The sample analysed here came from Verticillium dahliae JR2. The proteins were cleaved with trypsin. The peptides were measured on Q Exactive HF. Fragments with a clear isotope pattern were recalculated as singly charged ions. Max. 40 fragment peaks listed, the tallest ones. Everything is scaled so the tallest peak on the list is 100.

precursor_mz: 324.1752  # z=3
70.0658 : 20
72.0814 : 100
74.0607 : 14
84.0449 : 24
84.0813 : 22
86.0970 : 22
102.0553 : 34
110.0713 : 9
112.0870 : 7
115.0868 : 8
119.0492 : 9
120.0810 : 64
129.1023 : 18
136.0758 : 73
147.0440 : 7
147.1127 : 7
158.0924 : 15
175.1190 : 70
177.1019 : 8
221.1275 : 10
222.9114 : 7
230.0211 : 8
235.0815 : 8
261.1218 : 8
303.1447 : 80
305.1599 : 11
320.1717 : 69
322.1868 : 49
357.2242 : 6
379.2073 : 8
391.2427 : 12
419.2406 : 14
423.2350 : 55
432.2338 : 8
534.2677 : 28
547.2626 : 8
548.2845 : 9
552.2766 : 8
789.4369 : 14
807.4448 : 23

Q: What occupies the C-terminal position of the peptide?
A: Arginine, written R.

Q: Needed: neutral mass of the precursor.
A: It comes to 969.504 Da, via (m/z − 1.00728) × 3.

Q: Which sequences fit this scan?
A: YRVETFR, near certain

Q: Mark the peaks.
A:
72.0814: imm V
74.0607: imm T
84.0449: imm E-H2O
102.0553: imm E
112.0870: imm R-NH3
120.0810: imm F
136.0758: imm Y
158.0924: y1-NH3
175.1190: y1
303.1447: b2-NH3
305.1599: y2-NH3
320.1717: b2
322.1868: y2
391.2427: a3
419.2406: b3
423.2350: y3
534.2677: y4-H2O
548.2845: b4
552.2766: y4
789.4369: y6-H2O
807.4448: y6

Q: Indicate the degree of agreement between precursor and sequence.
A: Error in ppm: +0.6 (calculated m/z 324.1750).

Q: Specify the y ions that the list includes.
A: y1, y2, y3, y4 and y6.

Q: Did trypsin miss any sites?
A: 1 left uncut: after R2.

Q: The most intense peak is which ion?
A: The m/z 72.0814 peak is imm V, meaning the immonium ion of valine.